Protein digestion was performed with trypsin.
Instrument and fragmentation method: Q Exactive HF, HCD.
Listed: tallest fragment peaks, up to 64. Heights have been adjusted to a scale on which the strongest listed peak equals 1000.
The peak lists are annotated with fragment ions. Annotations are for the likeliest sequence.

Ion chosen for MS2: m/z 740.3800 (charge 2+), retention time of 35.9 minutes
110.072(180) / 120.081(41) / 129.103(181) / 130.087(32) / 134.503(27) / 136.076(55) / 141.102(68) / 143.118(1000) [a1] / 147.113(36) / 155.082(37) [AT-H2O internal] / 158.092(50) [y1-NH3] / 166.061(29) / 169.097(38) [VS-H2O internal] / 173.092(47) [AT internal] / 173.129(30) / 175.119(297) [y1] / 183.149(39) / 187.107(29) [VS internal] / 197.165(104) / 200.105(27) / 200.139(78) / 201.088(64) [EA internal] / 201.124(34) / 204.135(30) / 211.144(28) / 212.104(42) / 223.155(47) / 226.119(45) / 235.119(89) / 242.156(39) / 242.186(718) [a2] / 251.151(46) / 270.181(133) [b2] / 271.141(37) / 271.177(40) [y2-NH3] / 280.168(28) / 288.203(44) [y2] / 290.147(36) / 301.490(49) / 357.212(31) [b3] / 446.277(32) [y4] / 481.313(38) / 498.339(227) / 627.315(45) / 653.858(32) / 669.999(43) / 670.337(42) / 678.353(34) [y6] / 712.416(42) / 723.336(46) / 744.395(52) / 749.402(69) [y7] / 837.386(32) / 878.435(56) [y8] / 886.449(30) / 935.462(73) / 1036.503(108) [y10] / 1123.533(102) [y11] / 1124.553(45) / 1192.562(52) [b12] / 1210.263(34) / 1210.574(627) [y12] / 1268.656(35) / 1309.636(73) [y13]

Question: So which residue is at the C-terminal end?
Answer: Arginine (R)

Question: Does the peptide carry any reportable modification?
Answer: Yes. Modification list: carbamidomethylation on the N-terminus.

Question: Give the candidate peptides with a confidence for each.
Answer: [Carbamidomethyl]-LVSSGTEATMSAIR (confidence 85%)

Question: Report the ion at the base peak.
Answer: Peak m/z 143.118 -> a1: the first residue (L), charge 1+, minus CO.

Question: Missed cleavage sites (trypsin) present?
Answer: Zero missed sites.

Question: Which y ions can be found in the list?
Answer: y1, y2, y4, y6, y7, y8, y10, y11, y12 and y13.